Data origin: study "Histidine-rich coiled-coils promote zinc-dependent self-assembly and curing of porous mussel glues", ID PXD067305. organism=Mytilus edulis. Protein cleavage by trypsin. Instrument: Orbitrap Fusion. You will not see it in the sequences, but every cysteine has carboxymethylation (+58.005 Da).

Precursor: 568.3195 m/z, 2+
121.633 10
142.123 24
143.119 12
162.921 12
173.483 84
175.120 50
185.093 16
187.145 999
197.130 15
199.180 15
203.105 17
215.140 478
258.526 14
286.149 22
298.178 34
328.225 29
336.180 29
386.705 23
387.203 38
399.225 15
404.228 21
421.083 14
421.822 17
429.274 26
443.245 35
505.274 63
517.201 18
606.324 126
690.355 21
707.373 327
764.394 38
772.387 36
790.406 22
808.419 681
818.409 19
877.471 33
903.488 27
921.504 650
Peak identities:
| m/z | ion |
|---|---|
| 175.120 | y1 |
| 404.228 | y3 |
| 505.274 | y4 |
| 606.324 | y5 |
| 707.373 | y6 |
| 808.419 | y7 |
| 921.504 | y8 |
| 215.140 | b2 |
| 328.225 | b3 |
| 429.274 | b4 |
| 286.149 | y2-17 |
| 387.203 | y3-17 |
| 790.406 | y7-18 |
| 903.488 | y8-18 |
| 197.130 | b2-18 |
| 187.145 | a2 |
| 185.093 | internal TT-18 |
| 203.105 | internal TT |
Proposed peptide: TIITTTTTQR, high
Chemical formula: C47H86N14O18
Calculated mass: 1134.6245 Da
Precursor mass error: -0.0 ppm
Intensity explained: 88%
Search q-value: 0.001
Protein's organism: Mytilus edulis
Neutral mass: 1134.624 Da
Residues the ladder does not order: T1-I2, T8-Q9